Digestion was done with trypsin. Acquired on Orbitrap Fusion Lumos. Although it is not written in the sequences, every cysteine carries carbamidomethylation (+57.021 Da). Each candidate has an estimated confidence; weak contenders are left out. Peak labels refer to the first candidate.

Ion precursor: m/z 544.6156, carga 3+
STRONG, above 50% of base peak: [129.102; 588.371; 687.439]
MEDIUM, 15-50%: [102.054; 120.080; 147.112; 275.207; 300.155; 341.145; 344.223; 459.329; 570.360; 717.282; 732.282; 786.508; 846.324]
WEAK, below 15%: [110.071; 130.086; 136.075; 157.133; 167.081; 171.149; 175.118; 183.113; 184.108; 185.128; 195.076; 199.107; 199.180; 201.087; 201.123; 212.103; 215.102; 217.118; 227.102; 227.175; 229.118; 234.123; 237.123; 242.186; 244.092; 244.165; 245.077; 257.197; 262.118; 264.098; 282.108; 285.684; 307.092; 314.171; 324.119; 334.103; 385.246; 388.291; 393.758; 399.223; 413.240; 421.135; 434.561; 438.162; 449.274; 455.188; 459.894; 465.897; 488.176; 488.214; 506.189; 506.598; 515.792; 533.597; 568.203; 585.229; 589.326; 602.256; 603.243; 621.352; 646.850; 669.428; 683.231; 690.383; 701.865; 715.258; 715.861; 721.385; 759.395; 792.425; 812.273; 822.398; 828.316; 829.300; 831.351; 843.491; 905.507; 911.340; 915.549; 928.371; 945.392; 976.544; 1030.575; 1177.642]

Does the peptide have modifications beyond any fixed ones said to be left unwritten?
No, none to report.

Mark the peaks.
y6+ 687.439
y5+ 588.371
y1-H2O+ 129.102
y4+ 459.329
b7+ 846.324
y2+ 275.207
F immonium 120.080
y7+ 786.508
internal VEA 300.155
y1+ 147.112
b6+ 717.282
y6++ 344.223
b3+ 341.145
E immonium 102.054
y5-H2O+ 570.360
internal PENFDE 732.282
b7-NH3+ 829.300
internal LK 242.186
b2-NH3+ 195.076
y3+ 388.291
internal EV 229.118
internal PENFD 603.243
b5+ 602.256
internal DE 245.077
b4+ 455.188
b8+ 945.392
y9+ 1030.575
y5-H2O++ 285.684
internal EV-CO 201.123
internal PE 227.102
y9++ 515.792
y8+ 915.549
y12-H2O++ 701.865
b5-NH3+ 585.229
b2+ 212.103
y1-NH3+ 130.086
y13+++ 506.598
y8-H2O++ 449.274
internal EA 201.087
internal PE-CO 199.107
y7++ 393.758
y10++ 589.326
internal PENF 488.214
internal AL-CO 157.133
y13++ 759.395
internal VEAL 413.240
internal AL 185.128
y2-H2O+ 257.197
a2+ 184.108
y7-NH3++ 385.246
b3-NH3+ 324.119
internal EAL 314.171
internal NF-CO 234.123
y6-H2O+ 669.428
internal EN 244.092
internal NF 262.118
internal ENFD 506.189
b7-H2O+ 828.316
b8-NH3+ 928.371
y10+ 1177.642
b4-NH3+ 438.162
internal VVEA 399.223

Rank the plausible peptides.
1) NPENFDEVVEALKK - 99%